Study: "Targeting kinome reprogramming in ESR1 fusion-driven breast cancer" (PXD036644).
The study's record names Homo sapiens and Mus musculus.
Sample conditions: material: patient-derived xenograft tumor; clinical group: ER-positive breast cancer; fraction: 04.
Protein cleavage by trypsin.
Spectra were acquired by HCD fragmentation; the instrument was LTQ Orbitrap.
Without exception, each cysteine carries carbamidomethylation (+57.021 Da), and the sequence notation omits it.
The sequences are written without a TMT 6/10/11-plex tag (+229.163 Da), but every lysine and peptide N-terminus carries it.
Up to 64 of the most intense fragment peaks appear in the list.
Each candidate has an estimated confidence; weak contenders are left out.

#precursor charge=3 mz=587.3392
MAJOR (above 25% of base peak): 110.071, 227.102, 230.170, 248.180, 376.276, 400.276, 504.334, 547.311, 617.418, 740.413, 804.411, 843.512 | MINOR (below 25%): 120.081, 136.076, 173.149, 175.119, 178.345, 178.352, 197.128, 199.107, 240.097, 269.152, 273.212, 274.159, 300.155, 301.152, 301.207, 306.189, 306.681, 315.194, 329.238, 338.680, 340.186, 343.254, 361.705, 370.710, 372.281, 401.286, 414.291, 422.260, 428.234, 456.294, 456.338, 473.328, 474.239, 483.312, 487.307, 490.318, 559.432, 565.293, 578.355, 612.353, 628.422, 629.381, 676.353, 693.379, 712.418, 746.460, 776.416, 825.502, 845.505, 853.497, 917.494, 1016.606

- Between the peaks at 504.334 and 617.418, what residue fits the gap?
  The match is leucine or isoleucine (L/I): gap 113.084, residue mass 113.084.

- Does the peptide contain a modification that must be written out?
  Yes, record oxidation on M3.

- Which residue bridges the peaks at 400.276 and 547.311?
  Difference 147.035, in line with methionine (M) with oxidation (residue mass 147.035).

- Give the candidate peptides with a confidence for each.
  AVM[Oxidation]EQIPEIQK (secure, 99%)

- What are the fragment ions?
  376.276 y1, 504.334 y2, 617.418 y3, 746.460 y4, 843.512 y5, 422.260 y5++, 301.207 b1, 400.276 b2, 547.311 b3, 676.353 b4, 804.411 b5, 917.494 b6, 487.307 y2-NH3, 825.502 y5-H2O, 483.312 b3-CH4SO, 612.353 b4-CH4SO, 740.413 b5-CH4SO, 853.497 b6-CH4SO, 273.212 a1, 372.281 a2, 776.416 a5, 340.186 int IPE, 230.170 tag ion